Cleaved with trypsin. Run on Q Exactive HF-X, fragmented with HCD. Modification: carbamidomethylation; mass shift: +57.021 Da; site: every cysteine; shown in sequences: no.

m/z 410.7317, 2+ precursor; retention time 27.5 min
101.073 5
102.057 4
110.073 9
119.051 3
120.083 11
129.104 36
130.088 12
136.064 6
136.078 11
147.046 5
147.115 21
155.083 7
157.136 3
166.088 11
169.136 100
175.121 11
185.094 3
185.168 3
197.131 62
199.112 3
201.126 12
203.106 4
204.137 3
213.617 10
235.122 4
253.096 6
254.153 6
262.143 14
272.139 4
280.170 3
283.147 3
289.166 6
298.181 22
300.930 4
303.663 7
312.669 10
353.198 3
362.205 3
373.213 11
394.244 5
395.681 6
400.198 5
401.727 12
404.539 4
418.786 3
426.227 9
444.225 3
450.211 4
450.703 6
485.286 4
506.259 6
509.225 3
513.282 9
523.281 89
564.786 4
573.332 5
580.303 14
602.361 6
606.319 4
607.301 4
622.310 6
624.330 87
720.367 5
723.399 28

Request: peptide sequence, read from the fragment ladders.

Precursor m/z 410.7317 at 2+ works out to 819.449 Da neutral mass.

y ions in order from the C-terminus, measured from water plus a proton (19.018):
y1 175.121: +156.103 = R
y2 289.166: +114.045 = N
y3 426.227: +137.061 = H
y4 523.281: +97.054 = P
y5 624.330: +101.049 = T
y6 723.399: +99.069 = V
The last y ion falls 97.06 short of MH+, which corresponds to P

b series from the N-terminal end, starting value H+ (1.007):
b2 197.131: +196.124 = a mass that would fit P + V
b3 298.181: +101.050 = T

The matching sequence is PVTPHNR, which has a calculated mass of 819.435 Da.

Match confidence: near certain
Annotated peaks: a2 (169.136) | y4 (523.281) | y5 (624.330) | b2 (197.131) | y6 (723.399) | b3 (298.181) | y4 2+ (262.143) | precursor-H2O 2+ (401.727) | int VT (201.126) | y1 (175.121) | y5 2+ (312.669) | immonium H (110.073) | y3 (426.227) | y5-H2O 2+ (303.663) | y4-NH3 (506.259) | y2 (289.166) | int PH (235.122) | y5-H2O (606.319) | y2-NH3 (272.139) | y5-NH3 (607.301) | y6-H2O 2+ (353.198) | int TP (199.112) | y6 2+ (362.205) | b3-H2O (280.170)